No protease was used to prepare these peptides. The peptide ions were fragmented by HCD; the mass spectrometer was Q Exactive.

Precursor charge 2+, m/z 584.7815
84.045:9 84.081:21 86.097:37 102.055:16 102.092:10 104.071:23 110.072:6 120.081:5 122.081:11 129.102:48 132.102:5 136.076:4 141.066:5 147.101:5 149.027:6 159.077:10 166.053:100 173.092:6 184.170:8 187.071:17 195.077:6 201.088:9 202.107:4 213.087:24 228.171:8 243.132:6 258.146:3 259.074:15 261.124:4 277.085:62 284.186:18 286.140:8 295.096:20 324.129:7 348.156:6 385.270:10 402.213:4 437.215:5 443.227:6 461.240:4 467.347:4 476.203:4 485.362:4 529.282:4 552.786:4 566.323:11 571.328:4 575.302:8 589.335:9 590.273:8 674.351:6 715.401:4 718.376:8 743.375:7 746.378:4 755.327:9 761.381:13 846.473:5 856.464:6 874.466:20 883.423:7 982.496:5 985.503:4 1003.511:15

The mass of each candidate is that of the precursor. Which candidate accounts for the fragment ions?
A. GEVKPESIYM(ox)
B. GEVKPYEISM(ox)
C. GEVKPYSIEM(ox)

Option C. Matches among the b and y ions: 7 for A, 8 for B and 11 for C.

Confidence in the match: near certain
Peak identities:
166.053 → y(1) +M(ox)
295.096 → y(2) +E
755.327 → y(6)
883.423 → y(7) +K
982.496 → y(8) +V
187.071 → b(2) +GE
286.140 → b(3) +V
674.351 → b(6) +KPY
761.381 → b(7) +S
874.466 → b(8) +I
1003.511 → b(9) +E
277.085 → y(2)-H2O
743.375 → b(7)-H2O
856.464 → b(8)-H2O
985.503 → b(9)-H2O
159.077 → a(2)
258.146 → a(3)
846.473 → a(8)
552.786 → parent-CH4SO²⁺
228.171 → int VK
243.132 → int IE
261.124 → int PY
348.156 → int PYS
461.240 → int PYSI
84.045 → imm E-H2O
84.081 → imm K-NH3
86.097 → imm L/I
102.055 → imm E
136.076 → imm Y